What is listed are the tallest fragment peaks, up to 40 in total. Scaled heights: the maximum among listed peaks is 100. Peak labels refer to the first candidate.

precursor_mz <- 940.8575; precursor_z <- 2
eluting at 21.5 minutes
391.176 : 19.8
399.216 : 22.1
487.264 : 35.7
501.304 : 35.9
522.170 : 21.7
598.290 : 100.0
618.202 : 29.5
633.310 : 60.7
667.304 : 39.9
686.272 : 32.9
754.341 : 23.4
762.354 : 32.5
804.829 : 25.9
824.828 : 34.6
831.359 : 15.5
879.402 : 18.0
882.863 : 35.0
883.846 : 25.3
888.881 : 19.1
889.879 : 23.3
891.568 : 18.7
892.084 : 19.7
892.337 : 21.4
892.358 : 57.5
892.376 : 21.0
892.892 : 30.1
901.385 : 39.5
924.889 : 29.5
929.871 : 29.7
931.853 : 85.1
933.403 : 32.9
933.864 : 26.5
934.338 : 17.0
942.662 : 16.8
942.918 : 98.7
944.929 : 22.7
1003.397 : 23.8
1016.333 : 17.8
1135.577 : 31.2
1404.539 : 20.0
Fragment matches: y(3) 399.216, y(5) 633.310, y(6) 762.354, p-H2O++ 931.853
What it could be:
* AY[+79.9663]Y[+79.9663]EFREEAYHSR, probability 90%
Chemical formula: C78H107N21O30P2; Mass error: +1.9 ppm; Intensity explained: 15%; Bonds covered: 3 of 12; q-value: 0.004; Protein: Heterogeneous nuclear ribonucleoprotein U-like protein 2 (HNRNPUL2, Q1KMD3); Position in protein: 213-225; Protein's organism: Homo sapiens; Observed mass: 1879.700 Da; Residues the ladder does not order: A1-E7, A9-Y10, H11-R13

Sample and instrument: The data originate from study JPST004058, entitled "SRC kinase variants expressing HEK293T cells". This sample is of Homo sapiens origin. Conditions of this sample: strain: HEK293T; material: cell lysate; extract: TiO2 phosphopeptide enrichment. The protease used was trypsin.